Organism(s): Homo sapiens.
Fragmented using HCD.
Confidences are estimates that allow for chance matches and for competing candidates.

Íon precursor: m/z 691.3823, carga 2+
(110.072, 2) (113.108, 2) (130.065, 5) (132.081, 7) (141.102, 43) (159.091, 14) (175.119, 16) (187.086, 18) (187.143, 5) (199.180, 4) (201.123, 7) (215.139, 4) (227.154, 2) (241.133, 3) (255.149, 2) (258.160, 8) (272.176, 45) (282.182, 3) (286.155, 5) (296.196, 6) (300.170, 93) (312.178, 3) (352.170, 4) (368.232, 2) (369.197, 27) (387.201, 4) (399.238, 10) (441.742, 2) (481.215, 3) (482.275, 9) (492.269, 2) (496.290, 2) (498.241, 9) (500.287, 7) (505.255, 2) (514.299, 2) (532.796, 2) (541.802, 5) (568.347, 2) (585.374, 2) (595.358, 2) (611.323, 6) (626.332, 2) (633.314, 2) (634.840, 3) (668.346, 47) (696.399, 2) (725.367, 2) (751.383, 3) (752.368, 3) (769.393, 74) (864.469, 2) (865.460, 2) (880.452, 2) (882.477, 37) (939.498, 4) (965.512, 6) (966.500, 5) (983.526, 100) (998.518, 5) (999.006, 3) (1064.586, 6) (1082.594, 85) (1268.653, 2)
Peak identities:
mz,ion
110.072,imm H
159.091,imm W
175.119,y1
187.143,TL-CO internal
201.123,VT internal
215.139,TL internal
258.160,WV-CO internal
272.176,a2
286.155,WV internal
300.170,b2
312.178,y2
352.170,y3-NH3
369.197,y3
387.201,WVT internal
399.238,b3
441.742,y8++
481.215,y4-NH3
482.275,b4-H2O
492.269,y9++
498.241,y4
500.287,b4
532.796,y10-H2O++
541.802,y10++
595.358,b5-H2O
611.323,y5
626.332,y11-NH3++
634.840,y11++
668.346,y6
751.383,y7-H2O
752.368,y7-NH3
769.393,y7
864.469,y8-H2O
882.477,y8
965.512,y9-H2O
966.500,y9-NH3
983.526,y9
1064.586,y10-H2O
1082.594,y10
Best match: LWVTLTGIEGHR
Estimated confidence: confident, 99%
Could also be: none in contention
Error: -1.0 ppm
Cleavages seen: 11 of 11
Taxon: Homo sapiens
Residues whose order the peaks leave open: none